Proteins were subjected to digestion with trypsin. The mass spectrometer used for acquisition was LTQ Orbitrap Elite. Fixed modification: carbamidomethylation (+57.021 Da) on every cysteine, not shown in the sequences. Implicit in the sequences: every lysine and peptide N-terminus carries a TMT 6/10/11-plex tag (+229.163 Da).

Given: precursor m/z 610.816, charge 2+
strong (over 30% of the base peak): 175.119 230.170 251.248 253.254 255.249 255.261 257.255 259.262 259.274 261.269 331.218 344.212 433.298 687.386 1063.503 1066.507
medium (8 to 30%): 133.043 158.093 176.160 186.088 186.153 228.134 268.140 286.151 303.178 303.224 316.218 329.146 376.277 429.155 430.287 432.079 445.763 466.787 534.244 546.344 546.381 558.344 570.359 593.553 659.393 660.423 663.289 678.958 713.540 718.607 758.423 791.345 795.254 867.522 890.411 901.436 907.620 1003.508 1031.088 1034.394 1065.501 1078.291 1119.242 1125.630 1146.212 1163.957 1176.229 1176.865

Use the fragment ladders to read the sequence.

With a charge of 2+, the precursor at m/z 610.816 amounts to 1219.617 Da as a neutral molecule.

From the C-terminus, the y series, with water plus one proton (19.018) as its origin:
y1 175.119: +156.101 = R
y2 303.178: +128.059 = Q
y4 534.244: +231.066 = possibly A + C(+57.02) (order not shown)
y5 663.289: +129.045 = E
y6 791.345: +128.056 = Q
y7 890.411: +99.066 = V
Subtract the last y ion from the whole peptide (MH+): 330.21 = T with the terminal +229.16

From a start of one proton (1.007), the b ions read from the N-terminal end:
b1 331.218: +330.211 = T with the terminal +229.16
b2 430.287: +99.069 = V
b3 558.344: +128.057 = Q
b4 687.386: +129.042 = E
b5 758.423: +71.037 = A
Spacing between the final b ion and MH+ minus water: 444.19 = an open gap

The complement of y 303.178 lies 160.03 from b 758.423: C(+57.02)

Matched peptide: TVQEACQR. Calculated mass: 1219.618 Da.

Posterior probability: 99%
Explained peaks:
133.043,Imm-C(cam)
158.093,y1-NH3+
175.119,y1+
230.170,tag ion
286.151,y2-NH3+
303.178,y2+
303.224,a1+
331.218,b1+
430.287,b2+
534.244,y4+
558.344,b3+
659.393,a4+
663.289,y5+
687.386,b4+
758.423,b5+
791.345,y6+
890.411,y7+
901.436,b6-NH3+